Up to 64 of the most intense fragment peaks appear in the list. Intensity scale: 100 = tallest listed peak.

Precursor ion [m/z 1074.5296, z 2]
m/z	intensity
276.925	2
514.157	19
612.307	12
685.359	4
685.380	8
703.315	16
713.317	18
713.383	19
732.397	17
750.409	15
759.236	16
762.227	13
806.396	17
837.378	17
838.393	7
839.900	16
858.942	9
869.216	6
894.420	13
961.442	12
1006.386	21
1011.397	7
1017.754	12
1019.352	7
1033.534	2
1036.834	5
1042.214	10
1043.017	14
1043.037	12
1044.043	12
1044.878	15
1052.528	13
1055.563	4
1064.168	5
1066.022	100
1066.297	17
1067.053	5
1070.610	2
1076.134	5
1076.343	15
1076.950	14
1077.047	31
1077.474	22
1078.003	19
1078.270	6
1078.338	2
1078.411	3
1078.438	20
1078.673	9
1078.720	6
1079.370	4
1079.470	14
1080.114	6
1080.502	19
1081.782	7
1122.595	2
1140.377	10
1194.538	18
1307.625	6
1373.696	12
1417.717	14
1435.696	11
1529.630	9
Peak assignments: 685.380 a6; 713.383 b6; 837.378 y7; 839.900 y14++; 961.442 y16++; 1055.563 b9; 1066.022 precursor-NH3++; 1194.538 y10; 1307.625 y11; 1435.696 y12
Best hit: LLQDKDQLTQQM[Oxidation]QQGTTR
Assignment confidence: 90%
Alternative assignments: none
Modifications: oxidation on M12; Molecular formula: C87H150N28O33S; Theoretical neutral mass: 2147.0641 Da; Mass error: -9.0 ppm; Bond coverage: 7 of 17; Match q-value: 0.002

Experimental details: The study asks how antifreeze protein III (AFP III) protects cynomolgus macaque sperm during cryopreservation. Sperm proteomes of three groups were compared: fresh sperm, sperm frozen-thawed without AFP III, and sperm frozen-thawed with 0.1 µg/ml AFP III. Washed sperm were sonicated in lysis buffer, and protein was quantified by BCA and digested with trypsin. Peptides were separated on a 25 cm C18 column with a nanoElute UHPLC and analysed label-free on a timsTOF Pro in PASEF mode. Sample conditions: organism: Macaca fascicularis; material: sperm. Digest: trypsin. The peptides were measured on timsTOF Pro.